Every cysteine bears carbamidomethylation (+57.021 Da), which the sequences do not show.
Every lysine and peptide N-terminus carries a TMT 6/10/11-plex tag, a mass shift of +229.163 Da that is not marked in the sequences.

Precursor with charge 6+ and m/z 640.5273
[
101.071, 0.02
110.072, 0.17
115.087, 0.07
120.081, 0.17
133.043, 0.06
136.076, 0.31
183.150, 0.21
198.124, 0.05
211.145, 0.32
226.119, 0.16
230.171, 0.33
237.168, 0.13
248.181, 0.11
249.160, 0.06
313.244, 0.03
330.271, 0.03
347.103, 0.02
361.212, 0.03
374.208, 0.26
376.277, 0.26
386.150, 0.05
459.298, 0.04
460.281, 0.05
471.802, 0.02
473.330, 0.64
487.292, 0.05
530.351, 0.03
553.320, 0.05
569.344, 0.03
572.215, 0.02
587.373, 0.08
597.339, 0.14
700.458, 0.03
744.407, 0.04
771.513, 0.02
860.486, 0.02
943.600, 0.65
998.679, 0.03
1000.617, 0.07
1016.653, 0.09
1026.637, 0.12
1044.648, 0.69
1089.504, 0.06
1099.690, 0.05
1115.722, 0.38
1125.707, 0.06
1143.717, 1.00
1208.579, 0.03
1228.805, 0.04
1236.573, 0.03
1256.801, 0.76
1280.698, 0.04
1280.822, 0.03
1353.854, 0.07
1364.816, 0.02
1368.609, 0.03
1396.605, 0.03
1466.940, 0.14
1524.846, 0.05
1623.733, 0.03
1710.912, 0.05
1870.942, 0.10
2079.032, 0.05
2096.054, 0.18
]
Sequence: LKAGDTVIPLYIPQCGECKFCLNPK
Conf.: 99%
PTMs: only the fixed ones; Molecular formula: C162[13C]16H289N37[15N]4O45S3; Matched intensity: 85%; Bond coverage: 16 of 24; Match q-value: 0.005; Observed mass: 3837.120 Da; Order not fixed by the main ion series: L1-D5, Y11-I12, P13-Q14, G16-E17, K19-F20
What each peak is:
y1: 376.277
y2: 473.330
y2²⁺: 237.168
y3: 587.373
y4: 700.458
y5: 860.486
y7: 1364.816
y8: 1524.846
y10: 1710.912
y11: 1870.942
y13: 2096.054
b5: 943.600
b6: 1044.648
b7: 1143.717
b8: 1256.801
b9: 1353.854
b10: 1466.940
y13-NH3: 2079.032
b6-H2O: 1026.637
b7-H2O: 1125.707
a6: 1016.653
a7: 1115.722
a8: 1228.805
int IP-CO: 183.150
int PQ-CO: 198.124
int IP: 211.145
int PQ: 226.119
int CGE: 347.103
int PLY: 374.208
int PQC: 386.150
int IPLY: 487.292
int PQCGE: 572.215
immonium Q: 101.071
immonium F: 120.081
immonium C(cam): 133.043
immonium Y: 136.076
whole tag: 230.171

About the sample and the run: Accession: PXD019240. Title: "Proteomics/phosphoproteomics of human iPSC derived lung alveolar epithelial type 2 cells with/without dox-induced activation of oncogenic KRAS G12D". The sample was sourced from Homo sapiens. Recorded for this sample: strain: iPSC line with NKX2-1 GFP and SFTPC tdTomato reporters; material: iPSC-derived alveolar epithelial type 2 cells; genotype: doxycycline-inducible KRAS G12D in AAVS1; extract: whole proteome; tmt mix: doxycycline vs vehicle. Protease: trypsin. The mass spectrometer used for acquisition was Q Exactive HF-X. Fragment m/z values are singly charged equivalents where a charge could be assigned, and as recorded otherwise.